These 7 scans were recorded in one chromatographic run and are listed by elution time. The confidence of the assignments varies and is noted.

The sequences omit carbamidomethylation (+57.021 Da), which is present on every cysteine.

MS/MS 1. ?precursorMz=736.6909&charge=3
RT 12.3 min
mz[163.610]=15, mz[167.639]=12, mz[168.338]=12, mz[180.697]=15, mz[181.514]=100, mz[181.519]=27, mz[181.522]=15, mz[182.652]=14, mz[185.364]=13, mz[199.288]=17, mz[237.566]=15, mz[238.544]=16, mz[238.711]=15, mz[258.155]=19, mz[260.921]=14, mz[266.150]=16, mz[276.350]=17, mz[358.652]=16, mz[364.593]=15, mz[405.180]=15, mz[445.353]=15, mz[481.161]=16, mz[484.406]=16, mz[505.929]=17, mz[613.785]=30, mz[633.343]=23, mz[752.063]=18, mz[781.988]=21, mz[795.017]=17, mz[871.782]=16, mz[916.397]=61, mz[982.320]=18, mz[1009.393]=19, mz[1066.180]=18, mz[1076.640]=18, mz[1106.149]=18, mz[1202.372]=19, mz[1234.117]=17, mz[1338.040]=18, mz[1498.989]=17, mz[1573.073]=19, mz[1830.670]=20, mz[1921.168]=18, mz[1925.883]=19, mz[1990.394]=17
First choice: TRPGADKAGAGPGGVGGGGGGGGGGGGGR - 60%
Measured neutral mass: 2207.051 Da
Labelled peaks: 258.16 [b2] | 613.79 [y18^2] | 916.40 [y14]

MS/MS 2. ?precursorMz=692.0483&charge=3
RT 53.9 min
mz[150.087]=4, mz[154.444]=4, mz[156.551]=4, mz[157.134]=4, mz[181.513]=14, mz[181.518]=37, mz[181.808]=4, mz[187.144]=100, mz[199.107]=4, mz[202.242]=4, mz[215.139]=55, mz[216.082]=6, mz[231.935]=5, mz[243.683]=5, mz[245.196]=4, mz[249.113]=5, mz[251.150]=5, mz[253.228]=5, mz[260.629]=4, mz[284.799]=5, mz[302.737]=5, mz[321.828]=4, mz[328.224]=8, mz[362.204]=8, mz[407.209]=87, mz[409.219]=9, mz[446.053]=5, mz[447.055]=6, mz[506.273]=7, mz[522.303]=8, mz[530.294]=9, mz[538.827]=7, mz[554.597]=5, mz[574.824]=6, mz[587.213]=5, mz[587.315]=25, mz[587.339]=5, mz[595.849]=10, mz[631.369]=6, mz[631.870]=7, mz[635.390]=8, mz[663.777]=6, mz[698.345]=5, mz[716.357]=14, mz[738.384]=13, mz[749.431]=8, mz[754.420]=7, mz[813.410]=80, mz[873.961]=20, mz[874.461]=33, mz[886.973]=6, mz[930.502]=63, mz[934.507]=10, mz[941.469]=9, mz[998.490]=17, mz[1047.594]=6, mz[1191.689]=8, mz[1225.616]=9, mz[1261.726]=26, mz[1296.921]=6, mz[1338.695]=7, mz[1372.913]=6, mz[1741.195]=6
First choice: TLISAIHLNLGGAPEGPAGTGK - 99%
Mass error: +0.6 ppm
Taxon: Chlamydomonas reinhardtii
Measured neutral mass: 2073.123 Da
Labelled peaks: 187.14 [a2] | 215.14 [b2] | 251.15 [int IH] | 328.22 [b3] | 362.20 [y4] | 407.21 [y9^2] | 409.22 [int SAIH] | 530.29 [y6] | 538.83 [b10^2] | 587.32 [y7] | 587.34 [b12-NH3^2] | 595.85 [b12^2] | 631.37 [b13^2] | 631.87 [b13^2+i] | 698.35 [y8-H2O] | 716.36 [y8] | 738.38 [y16^2] | 813.41 [y9] | 873.96 [y19^2] | 874.46 [y19^2+i] | 930.50 [y20^2] | 941.47 [y11] | 998.49 [y12] | 1225.62 [y14] | 1261.73 [b13] | 1338.70 [y15]

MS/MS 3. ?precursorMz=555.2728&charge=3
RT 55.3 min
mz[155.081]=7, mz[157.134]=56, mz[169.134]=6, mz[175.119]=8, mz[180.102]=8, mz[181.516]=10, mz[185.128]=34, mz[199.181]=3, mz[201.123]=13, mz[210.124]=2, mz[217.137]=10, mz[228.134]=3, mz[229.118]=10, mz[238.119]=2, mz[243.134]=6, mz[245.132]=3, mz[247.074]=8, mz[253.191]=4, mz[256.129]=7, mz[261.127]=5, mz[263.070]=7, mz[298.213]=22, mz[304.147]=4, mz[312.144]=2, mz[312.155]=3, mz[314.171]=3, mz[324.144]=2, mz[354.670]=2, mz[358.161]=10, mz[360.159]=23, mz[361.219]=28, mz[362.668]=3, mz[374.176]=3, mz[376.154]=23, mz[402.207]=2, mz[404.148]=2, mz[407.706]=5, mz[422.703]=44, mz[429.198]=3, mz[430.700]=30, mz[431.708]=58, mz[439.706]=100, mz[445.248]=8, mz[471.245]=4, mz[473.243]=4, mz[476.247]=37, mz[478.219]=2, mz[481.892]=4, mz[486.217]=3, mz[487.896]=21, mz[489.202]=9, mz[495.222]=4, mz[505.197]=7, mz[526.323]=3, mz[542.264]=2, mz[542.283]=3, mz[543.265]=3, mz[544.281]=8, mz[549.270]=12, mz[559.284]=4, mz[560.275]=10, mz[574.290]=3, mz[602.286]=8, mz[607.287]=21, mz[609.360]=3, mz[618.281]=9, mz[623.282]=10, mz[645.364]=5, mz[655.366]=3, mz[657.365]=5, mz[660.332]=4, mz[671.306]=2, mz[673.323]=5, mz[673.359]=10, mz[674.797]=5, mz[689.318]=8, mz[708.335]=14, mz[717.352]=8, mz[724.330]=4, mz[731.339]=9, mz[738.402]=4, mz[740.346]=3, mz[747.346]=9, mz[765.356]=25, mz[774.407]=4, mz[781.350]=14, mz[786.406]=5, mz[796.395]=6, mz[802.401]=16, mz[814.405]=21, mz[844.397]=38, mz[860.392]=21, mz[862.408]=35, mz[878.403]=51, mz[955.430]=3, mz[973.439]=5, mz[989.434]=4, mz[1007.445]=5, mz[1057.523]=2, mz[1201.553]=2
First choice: AILM[Oxidation]DLEPGTMDSVR - 98%
Mass error: +0.5 ppm
Taxon: Chlamydomonas reinhardtii
Measured neutral mass: 1662.797 Da
Labelled peaks: 155.08 [int PG] | 157.13 [a2] | 175.12 [y1] | 185.13 [b2] | 201.12 [int DL-CO] | 229.12 [int DL] | 238.12 [int PGT-H2O] | 243.13 [int LE] | 247.07 [int MD] | 256.13 [int PGT] | 261.13 [int LM[Oxidation]] | 263.07 [int M[Oxidation]D] | 298.21 [b3] | 304.15 [y5^2] | 354.67 [y6^2] | 358.16 [int DLE] | 361.22 [y3] | 374.18 [y7-H2O^2] | 376.15 [int LM[Oxidation]D] | 422.70 [y8-H2O^2] | 431.71 [y8^2] | 445.25 [b4] | 476.25 [y4] | 505.20 [int M[Oxidation]DLE] | 542.26 [b5-H2O] | 549.27 [p-H2O^3] | 560.28 [b5] | 607.29 [y5] | 609.36 [b6-CH4SO] | 645.36 [a6] | 673.36 [b6] | 674.80 [y12-H2O^2] | 708.34 [y6] | 731.34 [y13-H2O^2] | 738.40 [b7-CH4SO] | 740.35 [y13^2] | 747.35 [y7-H2O] | 765.36 [y7] | 774.41 [a7] | 802.40 [b7] | 844.40 [y8-H2O] | 862.41 [y8] | 973.44 [y9-H2O] | 1057.52 [b10] | 1201.55 [y11-H2O]

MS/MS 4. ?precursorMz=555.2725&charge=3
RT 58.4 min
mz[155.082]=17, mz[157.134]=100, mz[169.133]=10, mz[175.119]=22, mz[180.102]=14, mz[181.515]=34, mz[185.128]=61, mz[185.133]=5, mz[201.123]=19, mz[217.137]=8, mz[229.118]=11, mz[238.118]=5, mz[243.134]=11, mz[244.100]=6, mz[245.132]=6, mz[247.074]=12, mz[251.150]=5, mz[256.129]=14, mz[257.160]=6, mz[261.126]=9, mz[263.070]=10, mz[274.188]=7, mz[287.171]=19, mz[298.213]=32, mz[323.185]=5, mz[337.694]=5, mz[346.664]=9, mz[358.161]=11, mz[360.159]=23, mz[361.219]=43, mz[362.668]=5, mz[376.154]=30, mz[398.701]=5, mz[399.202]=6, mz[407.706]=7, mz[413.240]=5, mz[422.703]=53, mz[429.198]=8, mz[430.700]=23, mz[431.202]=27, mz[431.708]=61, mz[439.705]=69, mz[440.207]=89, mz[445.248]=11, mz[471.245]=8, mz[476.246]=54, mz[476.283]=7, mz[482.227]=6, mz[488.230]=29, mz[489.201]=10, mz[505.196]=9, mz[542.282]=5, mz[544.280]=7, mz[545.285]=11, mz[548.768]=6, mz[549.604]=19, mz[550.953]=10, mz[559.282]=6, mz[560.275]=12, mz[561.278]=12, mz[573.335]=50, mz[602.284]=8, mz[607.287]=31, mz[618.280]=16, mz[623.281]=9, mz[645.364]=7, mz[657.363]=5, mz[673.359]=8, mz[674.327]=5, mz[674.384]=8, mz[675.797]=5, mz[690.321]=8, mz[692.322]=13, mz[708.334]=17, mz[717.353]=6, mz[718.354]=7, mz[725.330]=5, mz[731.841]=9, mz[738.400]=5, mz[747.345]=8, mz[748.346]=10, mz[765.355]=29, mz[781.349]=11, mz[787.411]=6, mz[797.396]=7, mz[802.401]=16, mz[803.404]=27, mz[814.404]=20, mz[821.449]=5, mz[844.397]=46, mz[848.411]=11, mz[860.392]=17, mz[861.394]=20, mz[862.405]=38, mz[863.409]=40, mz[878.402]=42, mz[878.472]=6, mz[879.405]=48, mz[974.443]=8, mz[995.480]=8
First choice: AILM[Oxidation]DLEPGTMDSVR - 99%
Mass error: -0.0 ppm
Taxon: Chlamydomonas reinhardtii
Measured neutral mass: 1662.796 Da
Labelled peaks: 157.13 [a2] | 175.12 [y1] | 185.13 [b2] | 238.12 [int PGT-H2O] | 256.13 [int PGT] | 257.16 [y2-NH3] | 274.19 [y2] | 298.21 [b3] | 358.16 [int DLE] | 361.22 [y3] | 376.15 [int LM[Oxidation]D] | 422.70 [y8-H2O^2] | 431.71 [y8^2] | 445.25 [b4] | 476.25 [y4] | 505.20 [int M[Oxidation]DLE] | 560.28 [b5] | 607.29 [y5] | 645.36 [a6] | 673.36 [b6] | 690.32 [y6-H2O] | 708.33 [y6] | 738.40 [b7-CH4SO] | 747.35 [y7-H2O] | 765.36 [y7] | 802.40 [b7] | 844.40 [y8-H2O] | 862.41 [y8] | 863.41 [y8+i]

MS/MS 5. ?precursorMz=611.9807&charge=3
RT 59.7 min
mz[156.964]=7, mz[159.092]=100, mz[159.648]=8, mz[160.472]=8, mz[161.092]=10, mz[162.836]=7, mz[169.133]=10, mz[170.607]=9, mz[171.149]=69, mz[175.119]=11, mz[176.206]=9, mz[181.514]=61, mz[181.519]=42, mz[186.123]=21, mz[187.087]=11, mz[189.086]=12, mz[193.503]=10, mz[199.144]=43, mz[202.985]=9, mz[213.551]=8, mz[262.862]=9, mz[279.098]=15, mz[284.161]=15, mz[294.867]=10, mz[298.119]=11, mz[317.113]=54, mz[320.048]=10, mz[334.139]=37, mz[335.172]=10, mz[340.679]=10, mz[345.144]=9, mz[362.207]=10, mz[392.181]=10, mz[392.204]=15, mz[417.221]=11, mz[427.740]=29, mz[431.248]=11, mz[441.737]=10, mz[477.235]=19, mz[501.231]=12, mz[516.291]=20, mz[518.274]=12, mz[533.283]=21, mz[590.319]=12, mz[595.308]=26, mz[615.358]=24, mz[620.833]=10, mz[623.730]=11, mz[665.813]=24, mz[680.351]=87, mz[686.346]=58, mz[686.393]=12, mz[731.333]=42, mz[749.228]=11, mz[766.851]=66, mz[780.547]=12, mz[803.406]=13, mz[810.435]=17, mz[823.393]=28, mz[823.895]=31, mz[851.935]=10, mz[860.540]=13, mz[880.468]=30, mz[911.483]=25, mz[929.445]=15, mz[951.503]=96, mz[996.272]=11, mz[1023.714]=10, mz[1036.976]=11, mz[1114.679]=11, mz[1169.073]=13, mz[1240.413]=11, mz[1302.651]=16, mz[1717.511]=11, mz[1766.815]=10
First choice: VVYDITSKPPGTIEWE - 85%
Mass error: +0.3 ppm
Taxon: Chlamydomonas reinhardtii
Measured neutral mass: 1832.920 Da
Labelled peaks: 159.09 [imm. W] | 171.15 [a2] | 199.14 [b2] | 334.14 [y2] | 362.21 [b3] | 477.24 [b4] | 590.32 [b5] | 620.83 [b12-H2O^2]

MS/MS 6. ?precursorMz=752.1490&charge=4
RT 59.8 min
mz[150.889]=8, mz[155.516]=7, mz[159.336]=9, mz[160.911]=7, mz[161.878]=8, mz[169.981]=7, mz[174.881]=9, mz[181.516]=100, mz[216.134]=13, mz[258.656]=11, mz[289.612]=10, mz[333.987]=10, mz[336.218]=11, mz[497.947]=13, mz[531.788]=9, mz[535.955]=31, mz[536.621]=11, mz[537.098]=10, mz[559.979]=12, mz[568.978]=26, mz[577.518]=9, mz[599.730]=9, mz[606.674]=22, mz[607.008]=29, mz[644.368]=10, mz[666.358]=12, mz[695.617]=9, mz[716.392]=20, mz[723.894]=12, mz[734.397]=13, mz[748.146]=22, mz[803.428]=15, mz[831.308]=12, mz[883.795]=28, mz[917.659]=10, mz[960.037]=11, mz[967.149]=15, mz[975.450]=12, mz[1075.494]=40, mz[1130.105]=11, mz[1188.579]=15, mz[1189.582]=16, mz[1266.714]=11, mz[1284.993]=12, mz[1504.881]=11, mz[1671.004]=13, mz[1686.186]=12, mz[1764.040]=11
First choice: DLKPENILLHHTGHVLLTDFDLSYSK - 60%
Measured neutral mass: 3004.567 Da
Labelled peaks: 216.13 [y2-H2O] | 535.96 [b14^3] | 568.98 [b15^3] | 606.67 [b16^3] | 607.01 [b16^3+i] | 644.37 [b17^3] | 716.39 [b19^3] | 803.43 [b14^2] | 883.80 [y23^3] | 1075.49 [y9] | 1188.58 [y10] | 1189.58 [y10+i]

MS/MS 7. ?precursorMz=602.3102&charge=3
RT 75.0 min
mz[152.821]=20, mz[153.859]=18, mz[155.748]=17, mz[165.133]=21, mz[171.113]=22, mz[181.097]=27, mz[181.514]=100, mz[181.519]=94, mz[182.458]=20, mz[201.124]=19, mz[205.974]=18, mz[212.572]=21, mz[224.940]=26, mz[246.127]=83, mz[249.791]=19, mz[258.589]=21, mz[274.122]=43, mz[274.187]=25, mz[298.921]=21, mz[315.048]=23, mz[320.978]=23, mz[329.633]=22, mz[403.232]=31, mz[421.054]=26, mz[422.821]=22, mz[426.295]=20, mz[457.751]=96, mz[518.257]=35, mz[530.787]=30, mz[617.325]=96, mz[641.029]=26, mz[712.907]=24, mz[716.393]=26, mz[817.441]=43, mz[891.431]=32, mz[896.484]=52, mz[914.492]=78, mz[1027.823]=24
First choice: CIFLDLEPTVVDEVR - 99%
Mass error: +0.6 ppm
Measured neutral mass: 1803.909 Da
Labelled peaks: 201.12 [int TV] | 246.13 [a2] | 274.12 [b2] | 274.19 [y2] | 403.23 [y3] | 457.75 [y8^2] | 518.26 [y4] | 617.33 [y5] | 716.39 [y6] | 817.44 [y7] | 891.43 [b7] | 896.48 [y8-H2O] | 914.49 [y8]

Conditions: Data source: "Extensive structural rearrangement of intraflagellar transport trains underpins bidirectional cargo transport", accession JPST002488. Sample source (organism): Chlamydomonas reinhardtii. Recorded for this sample: strain: CC-4422 (dhc1b-3, mt+); genotype: dhc1b-3 temperature-sensitive dynein-2 heavy chain mutant; material: cilia; treatment: 34 °C for 10 hours, in situ DSSO cross-linking; medium: Tris-acetate-phosphate (TAP); extract: DSSO cross-linked peptides, size exclusion chromatography fraction; fraction: SEC C4. Protein digestion was performed with trypsin. Acquisition instrument: Orbitrap Eclipse.